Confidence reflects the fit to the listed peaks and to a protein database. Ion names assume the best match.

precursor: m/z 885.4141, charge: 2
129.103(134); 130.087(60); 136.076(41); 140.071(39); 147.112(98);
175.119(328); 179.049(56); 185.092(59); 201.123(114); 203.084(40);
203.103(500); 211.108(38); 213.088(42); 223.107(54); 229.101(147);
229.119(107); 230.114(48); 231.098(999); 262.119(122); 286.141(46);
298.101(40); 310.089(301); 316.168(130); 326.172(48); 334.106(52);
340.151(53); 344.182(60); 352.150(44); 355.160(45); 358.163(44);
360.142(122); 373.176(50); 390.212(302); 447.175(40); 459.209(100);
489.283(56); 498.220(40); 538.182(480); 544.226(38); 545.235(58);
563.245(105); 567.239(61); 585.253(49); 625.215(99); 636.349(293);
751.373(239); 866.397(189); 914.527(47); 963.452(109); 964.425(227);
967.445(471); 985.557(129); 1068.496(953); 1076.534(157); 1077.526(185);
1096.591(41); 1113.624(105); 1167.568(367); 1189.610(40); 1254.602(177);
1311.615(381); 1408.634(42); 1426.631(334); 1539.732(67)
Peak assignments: y1 175.119, y3 390.212, y4 489.283, y5 636.349, y6 751.373, y7 866.397, y8 967.445, y9 1068.496, y10 1167.568, y11 1254.602, y12 1311.615, y13 1426.631, y14 1539.732, b2 231.098, b3 344.182, b4 459.209, y13-H2O 1408.634, b2-H2O 213.088, b3-H2O 326.172, b5-H2O 498.220, b6-H2O 585.253, a2 203.103, internal VT 201.123, internal LD 229.119, internal LDG 286.141, internal ELD-H2O 340.151, internal ELD 358.163
Best hit: TELDGSVTTDDFVSQR (near certain)
Modifications: none | Elemental formula: C73H116N20O31 | Calculated mass: 1768.8115 Da | Precursor error: +1.2 ppm | Backbone bonds with an ion: 13 of 15 | Protein: WD domain G-beta repeat protein (MXAN_1658, Q1DBR3) | Position in protein: 713-728

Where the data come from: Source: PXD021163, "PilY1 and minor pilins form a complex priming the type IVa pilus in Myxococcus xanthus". The sample originates from Myxococcus xanthus DK 1622. The protease used was trypsin. Instrument = Q Exactive.